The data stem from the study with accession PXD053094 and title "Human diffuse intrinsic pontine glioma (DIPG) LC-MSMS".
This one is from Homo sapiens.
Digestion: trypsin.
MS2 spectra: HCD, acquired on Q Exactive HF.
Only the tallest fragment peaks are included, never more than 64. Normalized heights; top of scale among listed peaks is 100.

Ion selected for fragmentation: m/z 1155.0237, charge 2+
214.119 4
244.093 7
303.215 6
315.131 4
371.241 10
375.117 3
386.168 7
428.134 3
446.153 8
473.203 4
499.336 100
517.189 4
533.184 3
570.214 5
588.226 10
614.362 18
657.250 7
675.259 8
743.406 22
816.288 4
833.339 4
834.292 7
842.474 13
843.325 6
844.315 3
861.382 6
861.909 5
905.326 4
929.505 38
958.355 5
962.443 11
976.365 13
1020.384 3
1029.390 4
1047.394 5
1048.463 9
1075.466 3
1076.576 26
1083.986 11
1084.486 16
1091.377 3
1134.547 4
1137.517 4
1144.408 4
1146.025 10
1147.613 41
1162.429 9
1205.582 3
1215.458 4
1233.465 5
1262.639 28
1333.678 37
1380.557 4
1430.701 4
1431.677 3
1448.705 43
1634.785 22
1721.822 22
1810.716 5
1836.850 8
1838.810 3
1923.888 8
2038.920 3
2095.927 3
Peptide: AAAGDSDSWDADAFSVEDPVRK, probability 99%
Modified residues: none; Backbone bonds with an ion: 18 of 21; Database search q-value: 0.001; Cleavage: one end was not made by the enzyme
Fragment ions:
214.119 4 b3
244.093 7 AGD internal
303.215 6 y2
315.131 4 AAGD internal
371.241 10 ?
375.117 3 GDSD internal
386.168 7 b5
428.134 3 ?
446.153 8 ?
473.203 4 b6
499.336 100 y4
517.189 4 ?
533.184 3 ?
570.214 5 b7-H2O
588.226 10 b7
614.362 18 y5
657.250 7 b8-H2O
675.259 8 b8
743.406 22 y6
816.288 4 ?
833.339 4 ?
834.292 7 ?
842.474 13 y7
843.325 6 b9-H2O
844.315 3 ?
861.382 6 ?
861.909 5 ?
905.326 4 ?
929.505 38 y8
958.355 5 b10-H2O
962.443 11 y17++
976.365 13 b10
1020.384 3 ?
1029.390 4 b11-H2O
1047.394 5 b11
1048.463 9 y19++
1075.466 3 y20-NH3++
1076.576 26 y9
1083.986 11 y20++
1084.486 16 y20++ isotope
1091.377 3 ?
1134.547 4 ?
1137.517 4 ?
1144.408 4 ?
1146.025 10 p-H2O++
1147.613 41 y10
1162.429 9 b12
1205.582 3 ?
1215.458 4 b13-H2O
1233.465 5 b13
1262.639 28 y11
1333.678 37 y12
1380.557 4 ?
1430.701 4 y13-H2O
1431.677 3 y13-NH3
1448.705 43 y13
1634.785 22 y14
1721.822 22 y15
1810.716 5 b18
1836.850 8 y16
1838.810 3 ?
1923.888 8 y17
2038.920 3 y18
2095.927 3 y19